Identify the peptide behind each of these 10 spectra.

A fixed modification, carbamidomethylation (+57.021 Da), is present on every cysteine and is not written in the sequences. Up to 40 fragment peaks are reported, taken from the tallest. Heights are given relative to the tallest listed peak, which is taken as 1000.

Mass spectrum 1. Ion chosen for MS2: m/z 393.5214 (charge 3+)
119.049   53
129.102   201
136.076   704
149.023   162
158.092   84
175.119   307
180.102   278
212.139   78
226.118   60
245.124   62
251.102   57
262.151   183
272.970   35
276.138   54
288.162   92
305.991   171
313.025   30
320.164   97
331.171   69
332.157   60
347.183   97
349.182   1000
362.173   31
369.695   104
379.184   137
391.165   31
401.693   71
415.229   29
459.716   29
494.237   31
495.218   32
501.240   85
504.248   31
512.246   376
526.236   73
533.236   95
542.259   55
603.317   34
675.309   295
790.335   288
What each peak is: 349.18 is y3; 136.08 is imm. Y; 512.25 is y4; 175.12 is y1; 675.31 is y5; 790.34 is y6; 262.15 is y2; 533.24 is y8++; 501.24 is y8-CH4SO++; 158.09 is y1-NH3; 331.17 is y3-H2O; 245.12 is y2-NH3; 332.16 is y3-NH3; 251.10 is YS internal; 276.14 is M[Oxidation]K internal; 603.32 is b5-CH4SO; 495.22 is y4-NH3; 504.25 is b4; 391.17 is M[Oxidation]KD internal; 494.24 is y4-H2O; 459.72 is y7++
Match: LM[Oxidation]KDYYSSR, high

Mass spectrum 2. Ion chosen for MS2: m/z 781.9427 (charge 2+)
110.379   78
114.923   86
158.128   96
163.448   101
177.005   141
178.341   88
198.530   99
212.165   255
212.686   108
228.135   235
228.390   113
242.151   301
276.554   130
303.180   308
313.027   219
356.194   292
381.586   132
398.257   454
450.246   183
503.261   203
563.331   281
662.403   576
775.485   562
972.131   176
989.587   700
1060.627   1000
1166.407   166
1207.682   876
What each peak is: 1060.63 is y10; 1207.68 is y11; 989.59 is y9; 662.40 is y6; 775.49 is y7; 303.18 is y3; 242.15 is LQ internal; 356.19 is b3; 563.33 is y5; 228.14 is b2; 503.26 is b4; 450.25 is y4
Match: [Carbamyl]-ALQFADVIVLFGAR, high

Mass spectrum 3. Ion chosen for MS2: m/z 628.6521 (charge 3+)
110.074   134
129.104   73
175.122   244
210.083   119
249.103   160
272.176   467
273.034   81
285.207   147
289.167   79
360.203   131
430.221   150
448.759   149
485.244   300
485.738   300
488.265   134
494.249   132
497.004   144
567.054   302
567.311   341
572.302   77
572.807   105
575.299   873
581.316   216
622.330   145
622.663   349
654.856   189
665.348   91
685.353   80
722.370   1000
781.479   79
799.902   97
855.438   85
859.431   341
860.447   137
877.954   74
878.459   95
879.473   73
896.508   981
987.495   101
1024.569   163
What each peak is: 722.37 is y6; 896.51 is b8; 575.30 is y5; 622.66 is prec-NH3+++; 859.43 is y7; 485.74 is y8-NH3++; 485.24 is y8-H2O++; 175.12 is y1; 581.32 is b10++; 654.86 is b11++; 1024.57 is b9; 430.22 is y7++; 448.76 is b8++; 285.21 is b2; 622.33 is prec-H2O+++; 110.07 is imm. H; 488.27 is y4; 494.25 is y8++; 360.20 is y3; 572.81 is b10-NH3++; 987.50 is y8; 799.90 is y14++; 855.44 is y15-NH3++; 781.48 is b7; 289.17 is y2
Match: RKPGTLQDQHFSQANR isolated at M+1, fairly high

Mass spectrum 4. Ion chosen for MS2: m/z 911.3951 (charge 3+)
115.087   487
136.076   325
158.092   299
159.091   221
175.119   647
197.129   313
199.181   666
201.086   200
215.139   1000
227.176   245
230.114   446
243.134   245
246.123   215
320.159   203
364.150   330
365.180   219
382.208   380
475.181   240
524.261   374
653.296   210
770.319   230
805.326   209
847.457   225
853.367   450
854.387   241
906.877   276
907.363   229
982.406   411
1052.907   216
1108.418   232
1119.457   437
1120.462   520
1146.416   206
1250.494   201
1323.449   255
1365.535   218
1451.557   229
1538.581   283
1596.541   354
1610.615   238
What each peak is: 215.14 is a2; 175.12 is y1; 853.37 is y6; 230.11 is TQ internal; 382.21 is b3-NH3; 524.26 is y3; 364.15 is YEA internal; 136.08 is imm. Y; 158.09 is y1-NH3; 906.88 is y15++; 243.13 is b2; 1108.42 is y18-NH3++; 770.32 is y12++; 159.09 is imm. W; 1365.54 is y10; 1052.91 is y17++; 653.30 is y4; 201.09 is EA internal
Match: EIRTQYEAMASSN[Deamidated]MHEAEEWYR, fairly high

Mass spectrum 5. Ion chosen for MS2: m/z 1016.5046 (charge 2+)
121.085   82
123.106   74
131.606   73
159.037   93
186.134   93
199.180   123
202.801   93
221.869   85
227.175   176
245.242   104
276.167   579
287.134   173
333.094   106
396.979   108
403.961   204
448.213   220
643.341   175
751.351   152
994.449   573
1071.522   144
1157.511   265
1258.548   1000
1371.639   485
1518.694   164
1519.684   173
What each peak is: 1258.55 is y11; 276.17 is y2; 994.45 is y9; 1371.64 is y12; 1157.51 is y10; 448.21 is y4; 227.18 is b2; 643.34 is b6-NH3; 1519.68 is y13 M+1; 287.13 is ANT internal; 1518.69 is y13; 751.35 is y13-NH3++; 199.18 is a2
Match: ILANTFITYTTQTDGDTR isolated at M+1, fairly high

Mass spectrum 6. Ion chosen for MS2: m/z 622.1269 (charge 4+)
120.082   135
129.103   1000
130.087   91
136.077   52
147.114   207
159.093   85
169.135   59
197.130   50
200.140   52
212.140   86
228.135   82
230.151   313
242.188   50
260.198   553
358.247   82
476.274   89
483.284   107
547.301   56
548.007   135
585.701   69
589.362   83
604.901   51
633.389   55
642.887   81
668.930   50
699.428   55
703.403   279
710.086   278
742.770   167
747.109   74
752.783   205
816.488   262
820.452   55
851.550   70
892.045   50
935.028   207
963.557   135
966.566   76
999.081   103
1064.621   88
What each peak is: 129.10 is y1-H2O; 260.20 is y2; 230.15 is b2; 703.40 is y6; 710.09 is y18+++; 816.49 is y7; 147.11 is y1; 752.78 is y19+++; 742.77 is b19+++; 963.56 is y8; 120.08 is imm. F; 130.09 is y1-NH3; 476.27 is y4; 1064.62 is y18++; 212.14 is b2-H2O; 159.09 is imm. W; 589.36 is y5; 358.25 is b3; 228.14 is IN internal; 966.57 is y16++; 169.14 is PV-CO internal; 200.14 is IN-CO internal; 604.90 is b11++; 197.13 is PV internal; 668.93 is b12++; 242.19 is y2-H2O; 892.05 is b15++
Match: TKKPVVIRASKQWFINITDIK, high

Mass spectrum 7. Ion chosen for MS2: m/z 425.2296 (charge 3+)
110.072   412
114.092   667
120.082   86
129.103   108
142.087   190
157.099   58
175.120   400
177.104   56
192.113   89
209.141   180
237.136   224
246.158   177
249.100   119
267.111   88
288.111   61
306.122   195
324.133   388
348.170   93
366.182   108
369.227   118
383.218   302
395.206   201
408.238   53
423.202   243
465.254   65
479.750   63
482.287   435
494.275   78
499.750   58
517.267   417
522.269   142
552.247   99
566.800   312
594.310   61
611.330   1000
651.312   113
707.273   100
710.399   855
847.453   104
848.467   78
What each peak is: 611.33 is y5; 710.40 is y6; 114.09 is a1; 482.29 is y4; 517.27 is y9++; 110.07 is imm. H; 175.12 is y1; 324.13 is GEH internal; 566.80 is y10++; 383.22 is y3; 423.20 is VGEH internal; 237.14 is HV internal; 306.12 is GEH-H2O internal; 142.09 is b1; 209.14 is HV-CO internal; 246.16 is y2; 249.10 is EH-H2O internal; 366.18 is EHV internal; 129.10 is VG-CO internal; 847.45 is y7; 348.17 is EHV-H2O internal; 192.11 is y3++; 267.11 is EH internal; 479.75 is y8-H2O++; 157.10 is VG internal
Match: [Acetyl]-VVGEHVEVHAR, high

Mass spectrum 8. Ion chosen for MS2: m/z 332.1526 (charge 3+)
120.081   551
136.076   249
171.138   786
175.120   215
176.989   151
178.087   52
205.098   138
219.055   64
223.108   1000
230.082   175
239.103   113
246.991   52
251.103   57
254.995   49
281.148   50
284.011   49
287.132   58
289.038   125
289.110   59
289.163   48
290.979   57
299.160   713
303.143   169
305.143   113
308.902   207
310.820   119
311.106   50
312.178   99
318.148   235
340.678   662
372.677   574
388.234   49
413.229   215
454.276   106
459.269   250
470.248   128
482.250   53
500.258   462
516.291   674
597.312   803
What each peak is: 223.11 is a2; 597.31 is y5; 299.16 is y5++; 340.68 is y6-CH4SO++; 372.68 is y6++; 500.26 is y4; 136.08 is imm. Y; 413.23 is y3; 175.12 is y1; 303.14 is y7+++; 310.82 is prec-CH4SO+++; 312.18 is y2; 251.10 is b2; 482.25 is y4-H2O; 311.11 is YM[Oxidation] internal
Match: SYM[Oxidation]PSTHR, high

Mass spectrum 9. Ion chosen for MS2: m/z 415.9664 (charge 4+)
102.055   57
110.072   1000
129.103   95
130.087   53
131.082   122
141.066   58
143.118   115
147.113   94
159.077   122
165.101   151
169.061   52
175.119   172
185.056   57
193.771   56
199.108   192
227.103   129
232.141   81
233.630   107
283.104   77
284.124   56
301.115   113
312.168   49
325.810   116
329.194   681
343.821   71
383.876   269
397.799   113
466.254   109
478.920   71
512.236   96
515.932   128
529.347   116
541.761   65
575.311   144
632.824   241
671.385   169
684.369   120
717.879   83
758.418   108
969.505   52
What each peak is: 110.07 is imm. H; 329.19 is y3; 383.88 is y10+++; 632.82 is y11++; 199.11 is a2; 175.12 is y1; 165.10 is y3++; 575.31 is y10++; 227.10 is b2; 466.25 is y4; 233.63 is y4++; 512.24 is b5; 717.88 is y13++; 232.14 is y2; 478.92 is y13+++; 541.76 is b10++; 102.06 is imm. E; 284.12 is b3; 312.17 is y3-NH3
Match: PEGIDSRPETLHPGR, high

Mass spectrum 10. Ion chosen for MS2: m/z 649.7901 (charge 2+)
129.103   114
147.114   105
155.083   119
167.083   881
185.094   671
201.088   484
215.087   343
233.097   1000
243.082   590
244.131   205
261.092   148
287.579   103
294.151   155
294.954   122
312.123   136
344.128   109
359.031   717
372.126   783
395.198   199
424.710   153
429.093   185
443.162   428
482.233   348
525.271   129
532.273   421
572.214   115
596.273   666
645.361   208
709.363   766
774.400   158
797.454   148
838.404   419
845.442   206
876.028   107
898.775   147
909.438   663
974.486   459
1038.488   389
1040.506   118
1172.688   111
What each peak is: 233.10 is a2; 372.13 is b3-H2O; 709.36 is y6; 596.27 is y5; 909.44 is y8; 243.08 is b2-H2O; 201.09 is EA internal; 974.49 is y9-CH4SO; 443.16 is b4-H2O; 532.27 is y5-CH4SO; 838.40 is y7; 1038.49 is y9; 482.23 is y4; 645.36 is y6-CH4SO; 845.44 is y8-CH4SO; 395.20 is y3; 774.40 is y7-CH4SO; 294.15 is y2; 261.09 is b2; 572.21 is b5-H2O; 129.10 is y1-H2O; 147.11 is y1
Match: EMEAELNSTM[Oxidation]K, high

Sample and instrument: In terms of species, the sample is from Homo sapiens. Digestion enzyme: trypsin. Spectra were acquired by HCD fragmentation.